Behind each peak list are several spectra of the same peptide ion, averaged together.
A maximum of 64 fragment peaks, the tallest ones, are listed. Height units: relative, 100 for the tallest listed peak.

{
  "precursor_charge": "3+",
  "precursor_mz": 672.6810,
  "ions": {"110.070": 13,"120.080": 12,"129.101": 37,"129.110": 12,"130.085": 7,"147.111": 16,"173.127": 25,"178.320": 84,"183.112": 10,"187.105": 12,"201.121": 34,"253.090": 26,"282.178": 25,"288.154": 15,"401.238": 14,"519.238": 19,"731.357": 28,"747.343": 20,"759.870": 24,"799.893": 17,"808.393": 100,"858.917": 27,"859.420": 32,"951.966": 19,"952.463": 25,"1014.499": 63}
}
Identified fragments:
120.080 Imm-F
129.101 y1-H2O
130.085 y1-NH3
147.111 y1
173.127 a2
183.112 b2-H2O
187.105 internal SV
201.121 b2
282.178 b3-H2O
288.154 internal SVT
401.238 b4
519.238 y4
731.357 y13²⁺
747.343 y6
759.870 y14²⁺
808.393 y15²⁺
858.917 y16²⁺
859.420 y16²⁺ 13C
951.966 y18²⁺
952.463 y18²⁺ 13C
1014.499 y9
Call: ISVTPGN[+0.9840]GFKPAVIDEQDK
Confidence: confident, 99%
Mods: deamidation on N7
Elemental formula: C89H142N22O31
Monoisotopic mass: 2015.0211 Da
Bond coverage: 10 of 18

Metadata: The sample is from Escherichia coli. Ion dissociation was performed by HCD.